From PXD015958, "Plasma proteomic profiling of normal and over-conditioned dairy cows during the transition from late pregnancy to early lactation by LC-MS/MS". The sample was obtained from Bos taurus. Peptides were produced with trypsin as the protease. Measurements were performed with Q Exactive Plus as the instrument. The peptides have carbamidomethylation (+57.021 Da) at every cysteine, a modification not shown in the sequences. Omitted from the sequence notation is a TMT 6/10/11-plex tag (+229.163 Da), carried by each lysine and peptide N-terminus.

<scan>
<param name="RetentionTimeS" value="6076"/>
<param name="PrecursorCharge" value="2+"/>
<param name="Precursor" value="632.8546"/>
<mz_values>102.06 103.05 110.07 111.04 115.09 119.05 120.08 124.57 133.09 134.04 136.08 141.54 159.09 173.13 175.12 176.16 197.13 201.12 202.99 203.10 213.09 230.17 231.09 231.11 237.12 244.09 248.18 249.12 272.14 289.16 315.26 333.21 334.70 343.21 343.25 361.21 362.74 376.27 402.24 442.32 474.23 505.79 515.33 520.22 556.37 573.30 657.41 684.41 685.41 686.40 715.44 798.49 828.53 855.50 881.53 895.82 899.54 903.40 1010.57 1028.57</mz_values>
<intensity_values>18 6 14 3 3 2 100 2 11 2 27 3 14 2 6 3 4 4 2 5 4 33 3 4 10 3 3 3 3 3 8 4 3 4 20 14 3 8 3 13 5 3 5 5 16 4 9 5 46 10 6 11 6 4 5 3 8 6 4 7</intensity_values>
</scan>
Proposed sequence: LVNELTEFA
Match confidence: 0.99
Runners-up: n/a
Mods: only the fixed ones; Elemental formula: C55[13C]4H94N11[15N]O18; Calculated mass: 1263.6914 Da; Error: +2.6 ppm; Matched intensity: 59%; Bond coverage: 7 of 8; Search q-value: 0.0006; Protein's organism: Bos taurus; Specificity: one end was not made by the enzyme; Residues whose order the peaks leave open: F8-A9
Matched peaks: 120.08 imm. F, 685.41 b4, 230.17 whole tag, 343.25 b1, 102.06 imm. E, 556.37 b3, 442.32 b2, 798.49 b5, 237.12 y2, 657.41 a4, 315.26 a1, 899.54 b6, 1028.57 b7, 881.53 b6-H2O, 203.10 internal TE-CO, 1010.57 b7-H2O, 213.09 internal TE-H2O, 231.09 internal TE, 244.09 internal NE